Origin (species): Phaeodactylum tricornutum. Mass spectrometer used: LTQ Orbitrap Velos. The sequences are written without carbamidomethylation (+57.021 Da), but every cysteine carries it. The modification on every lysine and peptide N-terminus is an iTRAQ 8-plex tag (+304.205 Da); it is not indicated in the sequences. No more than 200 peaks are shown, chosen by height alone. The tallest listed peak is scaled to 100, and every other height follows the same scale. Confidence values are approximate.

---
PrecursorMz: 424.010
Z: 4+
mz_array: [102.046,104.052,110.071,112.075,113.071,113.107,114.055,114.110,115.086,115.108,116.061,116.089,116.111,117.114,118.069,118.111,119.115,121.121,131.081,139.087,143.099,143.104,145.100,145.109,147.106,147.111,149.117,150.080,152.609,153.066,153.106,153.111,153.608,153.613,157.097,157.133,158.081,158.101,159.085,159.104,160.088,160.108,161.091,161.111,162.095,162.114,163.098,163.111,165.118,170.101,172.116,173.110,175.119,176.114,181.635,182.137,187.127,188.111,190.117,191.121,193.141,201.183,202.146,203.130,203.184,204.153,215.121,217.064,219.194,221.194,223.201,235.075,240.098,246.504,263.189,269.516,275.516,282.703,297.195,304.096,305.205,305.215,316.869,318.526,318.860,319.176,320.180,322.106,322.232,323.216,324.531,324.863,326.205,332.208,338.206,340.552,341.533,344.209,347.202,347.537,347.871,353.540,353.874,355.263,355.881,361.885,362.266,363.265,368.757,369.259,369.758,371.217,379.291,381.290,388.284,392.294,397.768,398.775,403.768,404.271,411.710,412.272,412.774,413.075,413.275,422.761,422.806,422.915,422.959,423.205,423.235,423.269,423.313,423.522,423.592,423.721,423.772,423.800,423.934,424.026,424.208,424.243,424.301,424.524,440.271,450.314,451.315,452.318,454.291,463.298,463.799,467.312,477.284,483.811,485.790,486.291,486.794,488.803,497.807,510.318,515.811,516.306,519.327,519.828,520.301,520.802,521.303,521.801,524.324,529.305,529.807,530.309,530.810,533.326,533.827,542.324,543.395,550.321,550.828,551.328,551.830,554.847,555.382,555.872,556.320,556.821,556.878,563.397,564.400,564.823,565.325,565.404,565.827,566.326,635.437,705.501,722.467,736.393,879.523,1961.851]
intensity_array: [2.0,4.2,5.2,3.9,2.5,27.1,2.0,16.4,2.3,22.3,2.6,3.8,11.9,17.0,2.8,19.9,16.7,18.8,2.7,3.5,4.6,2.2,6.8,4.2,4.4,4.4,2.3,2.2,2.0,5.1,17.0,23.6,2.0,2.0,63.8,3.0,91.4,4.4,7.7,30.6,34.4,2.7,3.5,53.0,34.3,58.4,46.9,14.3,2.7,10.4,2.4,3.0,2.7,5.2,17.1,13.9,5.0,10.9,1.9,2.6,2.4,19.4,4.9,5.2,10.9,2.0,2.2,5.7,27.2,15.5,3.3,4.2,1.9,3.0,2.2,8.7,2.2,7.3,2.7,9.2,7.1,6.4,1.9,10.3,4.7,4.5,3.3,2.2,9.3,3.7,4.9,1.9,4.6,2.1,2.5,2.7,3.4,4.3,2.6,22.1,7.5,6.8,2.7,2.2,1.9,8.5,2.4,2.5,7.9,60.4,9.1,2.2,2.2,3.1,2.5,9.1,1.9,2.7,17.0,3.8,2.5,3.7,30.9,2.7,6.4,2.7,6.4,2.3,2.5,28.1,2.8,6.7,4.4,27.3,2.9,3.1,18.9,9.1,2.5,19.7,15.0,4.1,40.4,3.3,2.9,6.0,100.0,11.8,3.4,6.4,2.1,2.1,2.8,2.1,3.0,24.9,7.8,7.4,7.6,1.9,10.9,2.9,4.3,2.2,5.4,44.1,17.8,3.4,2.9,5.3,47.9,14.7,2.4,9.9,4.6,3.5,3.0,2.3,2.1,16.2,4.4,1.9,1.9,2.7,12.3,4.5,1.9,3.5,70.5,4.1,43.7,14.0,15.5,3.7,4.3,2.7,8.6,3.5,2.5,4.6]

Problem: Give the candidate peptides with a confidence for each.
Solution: KSM[+15.9949]SALK
P(correct): 99%
Lower-ranked matches: nothing close

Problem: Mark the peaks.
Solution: y1+ at 451.315 | y2+ at 564.400 | b1++ at 369.259 | b4++ at 529.807 | b4-H2O++ at 520.802 | b5++ at 565.325 | b2++ at 412.774 | reporter at 113.107 | b3++ at 486.291 | reporter at 115.108 | reporter at 118.111 | reporter at 121.121 | b4-H2O++ iso1 at 521.303 | b2-H2O++ at 403.768 | reporter at 117.114 | reporter at 119.115 | reporter at 114.110 | b5++ iso1 at 565.827 | b4++ iso1 at 530.309 | y2+ iso1 at 565.404 | b5-H2O++ at 556.320 | reporter at 116.111 | y1+ iso1 at 452.318 | internal-SM[+15.9949]S-H2O at 304.096 | b1++ iso1 at 369.758 | y4+ at 722.467 | b3++ iso1 at 486.794 | y2++ at 282.703 | tag ion at 305.215 | b2++ iso1 at 413.275 | b5-H2O++ iso1 at 556.821 | y3+ at 635.437 | M immonium at 104.052 | b2-H2O++ iso1 at 404.271 | b5++ iso2 at 566.326 | b4-H2O++ iso2 at 521.801 | b3-H2O++ at 477.284 | b4++ iso2 at 530.810 | internal-SM[+15.9949]S at 322.106

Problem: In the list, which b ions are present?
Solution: b1, b2, b3, b4 and b5.

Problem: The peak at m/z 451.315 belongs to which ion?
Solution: The ion y1+ gives the peak at m/z 451.315; it corresponds to the last residue (K), charge 1+.

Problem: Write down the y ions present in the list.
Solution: y1, y2, y3 and y4.